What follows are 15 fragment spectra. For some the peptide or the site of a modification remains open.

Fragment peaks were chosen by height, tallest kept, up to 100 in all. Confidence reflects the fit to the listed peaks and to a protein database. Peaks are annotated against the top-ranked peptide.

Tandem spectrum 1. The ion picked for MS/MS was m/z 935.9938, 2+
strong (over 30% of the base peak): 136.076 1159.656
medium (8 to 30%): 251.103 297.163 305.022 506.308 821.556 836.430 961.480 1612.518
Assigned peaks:
m/z 136.076: imm. Y
m/z 251.103: b2
m/z 836.430: y8
m/z 1159.656: y11
Best match: YSLNSFPILTLSVSSDK
Estimated confidence: toss-up, 60%
Alternatives: nothing close

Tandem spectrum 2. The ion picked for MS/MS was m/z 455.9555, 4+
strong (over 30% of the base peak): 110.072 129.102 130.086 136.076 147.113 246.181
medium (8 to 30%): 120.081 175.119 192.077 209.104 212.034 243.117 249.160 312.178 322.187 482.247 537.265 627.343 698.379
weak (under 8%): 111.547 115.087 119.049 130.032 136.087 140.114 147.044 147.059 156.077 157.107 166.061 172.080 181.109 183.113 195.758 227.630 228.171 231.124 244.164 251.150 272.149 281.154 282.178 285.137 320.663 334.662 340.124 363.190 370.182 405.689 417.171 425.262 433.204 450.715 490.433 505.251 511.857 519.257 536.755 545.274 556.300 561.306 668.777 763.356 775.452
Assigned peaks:
m/z 110.072: imm. H
m/z 120.081: imm. F
m/z 129.102: y1-H2O
m/z 130.086: y1-NH3
m/z 136.076: imm. Y
m/z 147.113: y1
m/z 181.109: a2
m/z 209.104: b2
m/z 251.150: internal HL
m/z 272.149: y4-H2O(2+)
m/z 281.154: y4(2+)
m/z 285.137: internal FH
m/z 322.187: b3
m/z 340.124: internal HSD
m/z 450.715: y7(2+)
m/z 561.306: y4
m/z 668.777: y10(2+)
m/z 763.356: y6
Best match: AHLYC[+71.0371]DFHSDEREK
Estimated confidence: very likely, 90%
Alternatives: nothing close

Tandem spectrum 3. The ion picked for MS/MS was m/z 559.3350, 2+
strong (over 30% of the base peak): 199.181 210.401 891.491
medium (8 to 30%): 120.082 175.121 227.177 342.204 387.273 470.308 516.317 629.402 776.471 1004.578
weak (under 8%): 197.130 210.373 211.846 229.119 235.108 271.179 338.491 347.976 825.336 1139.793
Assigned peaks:
m/z 120.082: imm. F
m/z 175.121: y1
m/z 199.181: a2
m/z 227.177: b2
m/z 229.119: internal LD
m/z 271.179: y2-NH3
m/z 342.204: b3
m/z 387.273: y3
m/z 516.317: y4
m/z 629.402: y5
m/z 776.471: y6
m/z 891.491: y7
m/z 1004.578: y8
Best match: LLDFIEVLR
Estimated confidence: near certain, 99%
Alternatives: nothing close
Modifications: none | Monoisotopic mass: 1116.6543 Da | Precursor mass error: +1.0 ppm | Share of listed intensity explained: 80% | Bonds covered: 7 of 8 | Residues the ladder does not order: V7-L8

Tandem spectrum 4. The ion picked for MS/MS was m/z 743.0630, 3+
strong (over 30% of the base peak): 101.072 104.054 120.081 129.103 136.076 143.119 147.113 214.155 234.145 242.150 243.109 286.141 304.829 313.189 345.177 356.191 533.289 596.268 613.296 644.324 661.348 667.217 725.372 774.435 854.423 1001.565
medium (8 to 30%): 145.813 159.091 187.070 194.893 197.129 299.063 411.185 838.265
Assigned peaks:
m/z 101.072: a1
m/z 104.054: imm. M
m/z 129.103: y1-H2O
m/z 147.113: y1
m/z 187.070: internal DA
m/z 214.155: a2
m/z 234.145: y2
m/z 242.150: b2
m/z 243.109: internal QN
m/z 313.189: internal ALQ
m/z 345.177: y3-H2O
m/z 356.191: internal LQN
m/z 411.185: b4-NH3
m/z 533.289: y5
m/z 596.268: b6-NH3
m/z 613.296: b6
m/z 644.324: y6-NH3
m/z 661.348: y6
m/z 774.435: y7
m/z 1001.565: y9
Best match: QLDANALQMLQNLLQAVESK
Estimated confidence: very likely, 90%
Alternatives: nothing close
Modifications: none | Monoisotopic mass: 2226.1678 Da | Precursor mass error: -0.3 ppm | Share of listed intensity explained: 69% | Bonds covered: 8 of 19 | Residues the ladder does not order: Q1-L2, D3-A6, L7-Q11, N12-L13, A16-E18

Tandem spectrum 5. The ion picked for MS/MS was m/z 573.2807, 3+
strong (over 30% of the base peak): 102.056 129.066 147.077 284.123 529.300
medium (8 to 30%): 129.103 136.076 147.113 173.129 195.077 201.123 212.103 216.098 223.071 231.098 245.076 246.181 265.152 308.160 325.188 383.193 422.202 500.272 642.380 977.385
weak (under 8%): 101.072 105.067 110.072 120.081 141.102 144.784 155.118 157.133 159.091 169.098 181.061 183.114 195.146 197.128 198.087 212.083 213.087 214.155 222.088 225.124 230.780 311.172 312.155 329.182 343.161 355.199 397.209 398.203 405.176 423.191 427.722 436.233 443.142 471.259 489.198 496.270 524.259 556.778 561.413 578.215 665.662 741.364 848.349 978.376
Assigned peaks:
m/z 101.072: imm. Q
m/z 102.056: imm. E
m/z 129.103: y1-H2O
m/z 136.076: imm. Y
m/z 147.113: y1
m/z 181.061: b2-H2O
m/z 246.181: y2
m/z 265.152: y5(2+)
m/z 443.142: b4
m/z 489.198: b8(2+)
m/z 529.300: y5
m/z 642.380: y6
m/z 848.349: b7
m/z 977.385: b8
Best match: (pyro)-QSDEYKNEVLPADVK
Estimated confidence: near certain, 99%
Alternatives: nothing close
Modifications: cyclisation to pyroglutamate on the N-terminus | Monoisotopic mass: 1716.8206 Da | Precursor mass error: -0.2 ppm | Share of listed intensity explained: 27% | Bonds covered: 7 of 14 | Residues the ladder does not order: Q1-E4, Y5-N7, P11-D13

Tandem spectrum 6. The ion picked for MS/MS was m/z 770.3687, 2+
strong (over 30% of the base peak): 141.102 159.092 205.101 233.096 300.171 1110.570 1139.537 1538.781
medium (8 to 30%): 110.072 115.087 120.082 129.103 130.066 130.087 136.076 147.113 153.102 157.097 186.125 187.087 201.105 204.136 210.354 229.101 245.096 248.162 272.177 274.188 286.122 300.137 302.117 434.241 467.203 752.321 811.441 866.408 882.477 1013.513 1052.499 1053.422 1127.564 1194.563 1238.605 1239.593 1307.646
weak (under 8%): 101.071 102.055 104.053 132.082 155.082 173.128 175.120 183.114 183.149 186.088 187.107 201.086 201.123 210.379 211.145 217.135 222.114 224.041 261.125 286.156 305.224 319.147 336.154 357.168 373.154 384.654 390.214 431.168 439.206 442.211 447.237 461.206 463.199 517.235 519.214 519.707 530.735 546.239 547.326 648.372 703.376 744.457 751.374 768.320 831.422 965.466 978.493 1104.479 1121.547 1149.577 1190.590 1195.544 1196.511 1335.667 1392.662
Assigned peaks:
m/z 101.071: imm. Q
m/z 102.055: imm. E
m/z 104.053: imm. M
m/z 120.082: imm. F
m/z 129.103: y1-H2O
m/z 130.087: y1-NH3
m/z 147.113: y1
m/z 205.101: a2
m/z 233.096: b2
m/z 831.422: y7
m/z 978.493: y8
m/z 1194.563: y10
m/z 1307.646: y11
Best match: TMLSEFQDQAELK
Estimated confidence: near certain, 98%
Alternatives: nothing close
Modifications: none | Monoisotopic mass: 1538.7287 Da | Precursor mass error: -3.8 ppm | Share of listed intensity explained: 17% | Bonds covered: 5 of 12 | Residues the ladder does not order: T1-M2, S4-E5, Q7-L12

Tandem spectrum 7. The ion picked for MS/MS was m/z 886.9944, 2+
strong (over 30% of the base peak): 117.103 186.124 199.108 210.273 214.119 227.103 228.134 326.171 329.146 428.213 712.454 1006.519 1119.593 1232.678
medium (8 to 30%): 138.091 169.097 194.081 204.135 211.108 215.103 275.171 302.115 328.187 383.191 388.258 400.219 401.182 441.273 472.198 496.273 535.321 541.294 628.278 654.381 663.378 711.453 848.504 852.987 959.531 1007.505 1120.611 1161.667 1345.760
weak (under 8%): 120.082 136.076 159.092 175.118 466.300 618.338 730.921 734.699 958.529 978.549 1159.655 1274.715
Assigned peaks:
m/z 120.082: imm. F
m/z 186.124: a2
m/z 204.135: y2
m/z 214.119: b2
m/z 215.103: internal VD
m/z 275.171: y3
m/z 328.187: internal DVL
m/z 329.146: b3
m/z 388.258: y4
m/z 400.219: a4
m/z 428.213: b4
m/z 441.273: internal DVLL
m/z 535.321: y5
m/z 541.294: b5
m/z 654.381: b6
m/z 663.378: y6
m/z 1006.519: y9
m/z 1119.593: y10
m/z 1232.678: y11
m/z 1345.760: y12
Best match: NVDVLLIDDIQFLAGK
Estimated confidence: near certain, 99%
Alternatives: nothing close
Modifications: none | Monoisotopic mass: 1771.9720 Da | Precursor mass error: +1.3 ppm | Share of listed intensity explained: 49% | Bonds covered: 11 of 15 | Residues the ladder does not order: N1-V2, D8-I10, G15-K16

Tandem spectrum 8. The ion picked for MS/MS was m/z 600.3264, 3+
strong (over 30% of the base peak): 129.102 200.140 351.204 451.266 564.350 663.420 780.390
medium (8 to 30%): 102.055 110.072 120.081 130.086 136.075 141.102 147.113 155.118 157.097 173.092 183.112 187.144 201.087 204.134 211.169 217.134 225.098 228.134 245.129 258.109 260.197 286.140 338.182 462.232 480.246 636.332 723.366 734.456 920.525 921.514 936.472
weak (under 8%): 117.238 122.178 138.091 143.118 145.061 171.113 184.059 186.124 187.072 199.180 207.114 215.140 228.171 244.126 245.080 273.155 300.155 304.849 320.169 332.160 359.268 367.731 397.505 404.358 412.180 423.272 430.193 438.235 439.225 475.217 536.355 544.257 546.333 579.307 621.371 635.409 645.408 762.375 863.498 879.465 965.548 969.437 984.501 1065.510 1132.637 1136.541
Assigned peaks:
m/z 102.055: imm. E
m/z 110.072: imm. H
m/z 120.081: imm. F
m/z 129.102: y1-H2O
m/z 130.086: y1-NH3
m/z 143.118: internal VA-CO
m/z 145.061: internal GS
m/z 147.113: y1
m/z 157.097: internal GV
m/z 171.113: internal VA
m/z 173.092: internal AE-CO
m/z 186.124: y2-H2O
m/z 187.072: internal EG
m/z 201.087: internal AE
m/z 204.134: y2
m/z 217.134: b4-H2O(2+)
m/z 225.098: b2
m/z 258.109: internal AEG
m/z 286.140: internal EGV
m/z 300.155: internal VAE
m/z 320.169: b3-H2O
m/z 338.182: b3
m/z 351.204: y3
m/z 367.731: b7(2+)
m/z 423.272: a4
m/z 451.266: b4
m/z 462.232: y4-H2O
m/z 480.246: y4
m/z 536.355: a5
m/z 546.333: b5-H2O
m/z 564.350: b5
m/z 579.307: y5
m/z 636.332: y6
m/z 645.408: b6-H2O
m/z 663.420: b6
m/z 723.366: y7
m/z 734.456: b7
m/z 762.375: y8-H2O
m/z 780.390: y8
m/z 863.498: b8
m/z 879.465: y9
m/z 920.525: b9
m/z 936.472: y10
m/z 1065.510: y11
Best match: HSIIIVAEGVGSGVEFGK
Estimated confidence: near certain, 99%
Alternatives: nothing close
Modifications: none | Monoisotopic mass: 1797.9625 Da | Precursor mass error: -2.8 ppm | Share of listed intensity explained: 72% | Bonds covered: 16 of 17 | Residues the ladder does not order: H1-S2

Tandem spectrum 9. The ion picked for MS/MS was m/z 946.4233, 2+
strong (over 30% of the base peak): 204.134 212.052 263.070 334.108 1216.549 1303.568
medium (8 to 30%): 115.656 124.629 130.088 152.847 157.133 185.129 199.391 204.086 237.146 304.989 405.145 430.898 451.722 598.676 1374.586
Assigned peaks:
m/z 130.088: y1-NH3
m/z 157.133: a2
m/z 185.129: b2
m/z 204.134: y2
m/z 334.108: internal AM(ox)D
m/z 405.145: internal AM(ox)DA
m/z 1216.549: y10
m/z 1303.568: y11
Best match: LAM(ox)DAASSEFYNKEDGK
Estimated confidence: very likely, 90%
Alternatives: nothing close
Modifications: oxidation on M3 | Monoisotopic mass: 1890.8306 Da | Precursor mass error: +0.8 ppm | Share of listed intensity explained: 38% | Bonds covered: 4 of 16 | Residues the ladder does not order: L1-A2, M3-A6, S8-D15, G16-K17

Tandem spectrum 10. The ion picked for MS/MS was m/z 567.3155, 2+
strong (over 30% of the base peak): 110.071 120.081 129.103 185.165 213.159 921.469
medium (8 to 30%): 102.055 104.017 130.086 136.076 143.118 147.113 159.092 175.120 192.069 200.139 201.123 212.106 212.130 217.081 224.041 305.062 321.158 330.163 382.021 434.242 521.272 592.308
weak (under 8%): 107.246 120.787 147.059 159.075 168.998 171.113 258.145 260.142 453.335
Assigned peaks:
m/z 102.055: imm. E
m/z 129.103: y1-H2O
m/z 130.086: y1-NH3
m/z 147.113: y1
m/z 159.075: internal AS
m/z 185.165: a2
m/z 201.123: internal SL
m/z 213.159: b2
m/z 217.081: internal SE
m/z 321.158: y2
m/z 330.163: internal SEL
m/z 434.242: y3
m/z 521.272: y4
m/z 592.308: y5
m/z 921.469: y8
Best match: IVSELASLC[+71.0371]K
Estimated confidence: very likely, 90%
Alternatives: nothing close

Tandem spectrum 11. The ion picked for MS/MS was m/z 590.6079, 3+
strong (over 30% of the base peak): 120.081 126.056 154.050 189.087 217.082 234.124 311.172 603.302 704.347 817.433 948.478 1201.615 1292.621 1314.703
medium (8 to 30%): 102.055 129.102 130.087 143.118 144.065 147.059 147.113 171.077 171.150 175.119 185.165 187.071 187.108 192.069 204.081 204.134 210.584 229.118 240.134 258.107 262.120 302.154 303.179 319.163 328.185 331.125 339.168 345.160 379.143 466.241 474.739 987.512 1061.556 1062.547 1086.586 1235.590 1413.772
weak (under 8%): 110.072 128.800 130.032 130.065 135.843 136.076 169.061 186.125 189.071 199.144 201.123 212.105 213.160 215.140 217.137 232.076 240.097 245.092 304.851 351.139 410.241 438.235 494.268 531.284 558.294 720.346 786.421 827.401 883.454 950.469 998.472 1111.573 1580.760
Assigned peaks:
m/z 102.055: imm. E
m/z 110.072: imm. H
m/z 120.081: imm. F
m/z 136.076: imm. Y
m/z 175.119: y1
m/z 189.087: a2
m/z 204.081: internal GC[+71.0371]-CO
m/z 215.140: internal IT
m/z 217.082: b2
m/z 232.076: internal GC[+71.0371]
m/z 234.124: internal NF-CO
m/z 262.120: internal NF
m/z 302.154: y4(2+)
m/z 303.179: y2
m/z 331.125: b3
m/z 345.160: internal GC[+71.0371]L
m/z 379.143: internal FGC[+71.0371]
m/z 466.241: y3
m/z 474.739: y7(2+)
m/z 531.284: y8(2+)
m/z 603.302: y4
m/z 704.347: y5
m/z 720.346: y11(2+)
m/z 817.433: y6
m/z 948.478: y7
m/z 1061.556: y8
m/z 1235.590: y9
m/z 1292.621: y10
Best match: SENFGC[+71.0371]LMITHYQR
Estimated confidence: very likely, 90%
Alternatives: nothing close

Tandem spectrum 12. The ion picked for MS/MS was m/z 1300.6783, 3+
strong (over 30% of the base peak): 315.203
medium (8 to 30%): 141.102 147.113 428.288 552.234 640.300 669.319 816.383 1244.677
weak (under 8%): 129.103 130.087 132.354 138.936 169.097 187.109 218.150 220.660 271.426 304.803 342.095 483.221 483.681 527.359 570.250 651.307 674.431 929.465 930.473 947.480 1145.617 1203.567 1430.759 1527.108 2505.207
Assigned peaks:
m/z 129.103: y1-H2O
m/z 130.087: y1-NH3
m/z 147.113: y1
m/z 169.097: b2-H2O
m/z 187.109: b2
m/z 218.150: y2
m/z 315.203: y3
m/z 428.288: y4
m/z 527.359: y5
m/z 570.250: b6-H2O
m/z 669.319: b7-H2O
m/z 674.431: y6
m/z 816.383: b8-H2O
m/z 929.465: b9-H2O
m/z 930.473: b9-NH3
m/z 947.480: b9
m/z 1145.617: y10
m/z 1244.677: y11
Best match: SVNADTVFILPNNSNIIMAANQAASVVDEQVFVIPAK
Estimated confidence: very likely, 90%
Alternatives: nothing close
Modifications: none | Monoisotopic mass: 3899.0139 Da | Precursor mass error: -0.2 ppm | Share of listed intensity explained: 73% | Bonds covered: 10 of 36 | Residues the ladder does not order: S1-V2, N3-I9, L10-V26, D28-V31

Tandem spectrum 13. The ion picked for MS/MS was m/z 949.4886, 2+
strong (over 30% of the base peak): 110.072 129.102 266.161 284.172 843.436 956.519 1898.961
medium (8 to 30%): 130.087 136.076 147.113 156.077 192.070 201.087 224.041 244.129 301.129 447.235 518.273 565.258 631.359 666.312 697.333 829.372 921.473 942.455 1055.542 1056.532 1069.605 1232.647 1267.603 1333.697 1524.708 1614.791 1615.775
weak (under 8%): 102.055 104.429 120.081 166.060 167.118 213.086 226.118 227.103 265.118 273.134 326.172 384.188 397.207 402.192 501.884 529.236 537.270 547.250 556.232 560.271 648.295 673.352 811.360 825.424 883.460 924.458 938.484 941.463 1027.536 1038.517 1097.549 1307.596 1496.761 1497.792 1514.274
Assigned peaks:
m/z 110.072: imm. H
m/z 129.102: y1-H2O
m/z 130.087: y1-NH3
m/z 136.076: imm. Y
m/z 147.113: y1
m/z 213.086: internal PD
m/z 226.118: b2-H2O
m/z 227.103: b2-NH3
m/z 244.129: b2
m/z 265.118: internal TY
m/z 266.161: y2-H2O
m/z 273.134: internal YH-CO
m/z 284.172: y2
m/z 301.129: internal YH
m/z 326.172: internal LPD
m/z 384.188: b4-H2O
m/z 397.207: internal PDIA
m/z 402.192: b4
m/z 447.235: y3
m/z 518.273: y4
m/z 537.270: a5
m/z 547.250: b5-H2O
m/z 560.271: internal PDIAY
m/z 565.258: b5
m/z 631.359: y5
m/z 648.295: b6-H2O
m/z 666.312: b6
m/z 697.333: internal PDIAYH
m/z 811.360: b7-H2O
m/z 825.424: y7-H2O
m/z 829.372: b7
m/z 843.436: y7
m/z 924.458: b8-H2O
m/z 942.455: b8
m/z 956.519: y8
m/z 1038.517: b9-NH3
m/z 1055.542: b9
m/z 1069.605: y9
m/z 1267.603: b11
m/z 1333.697: y11
m/z 1496.761: y12
m/z 1614.791: b14
Best match: KDGTYTYLLPDIAYHK
Estimated confidence: near certain, 99%
Alternatives: nothing close
Modifications: none | Monoisotopic mass: 1896.9622 Da | Precursor mass error: +0.3 ppm | Share of listed intensity explained: 73% | Bonds covered: 12 of 15 | Residues the ladder does not order: K1-D2, G3-T4, P10-D11

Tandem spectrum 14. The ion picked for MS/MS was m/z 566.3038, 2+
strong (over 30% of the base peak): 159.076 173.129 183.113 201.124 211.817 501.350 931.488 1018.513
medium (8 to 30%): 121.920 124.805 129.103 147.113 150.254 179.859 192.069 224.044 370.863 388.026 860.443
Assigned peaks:
m/z 129.103: y1-H2O
m/z 147.113: y1
m/z 159.076: internal SA
m/z 173.129: a2
m/z 183.113: b2-H2O
m/z 201.124: b2
m/z 501.350: y4
m/z 860.443: y7
m/z 931.488: y8
m/z 1018.513: y9
Best match: ISADEDVRVK
Estimated confidence: near certain, 99%
Alternatives: nothing close
Modifications: none | Monoisotopic mass: 1130.5932 Da | Precursor mass error: -0.1 ppm | Share of listed intensity explained: 69% | Bonds covered: 5 of 9 | Residues the ladder does not order: D4-D6, V7-V9

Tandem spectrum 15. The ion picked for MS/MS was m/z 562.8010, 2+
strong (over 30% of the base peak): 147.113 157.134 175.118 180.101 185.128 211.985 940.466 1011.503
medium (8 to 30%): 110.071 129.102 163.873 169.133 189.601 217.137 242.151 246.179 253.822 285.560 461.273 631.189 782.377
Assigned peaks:
m/z 129.102: y1-H2O
m/z 147.113: y1
m/z 157.134: a2
m/z 185.128: b2
m/z 242.151: b3
m/z 246.179: y2
m/z 461.273: y5
m/z 940.466: y10
m/z 1011.503: y11
Best match: IAGSSTFGGTVK
Estimated confidence: near certain, 99%
Alternatives: nothing close
Modifications: none | Monoisotopic mass: 1123.5873 Da | Precursor mass error: +0.1 ppm | Share of listed intensity explained: 62% | Bonds covered: 6 of 11 | Residues the ladder does not order: S4-F7, G8-T10

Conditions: Sample: Bacillus subtilis subsp. subtilis str. 168. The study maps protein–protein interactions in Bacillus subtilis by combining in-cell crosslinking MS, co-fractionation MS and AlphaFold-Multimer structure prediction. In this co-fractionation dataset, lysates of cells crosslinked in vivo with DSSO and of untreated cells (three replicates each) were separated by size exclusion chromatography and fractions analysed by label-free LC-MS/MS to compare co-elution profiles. The protease used was trypsin. Instrument used: Q Exactive.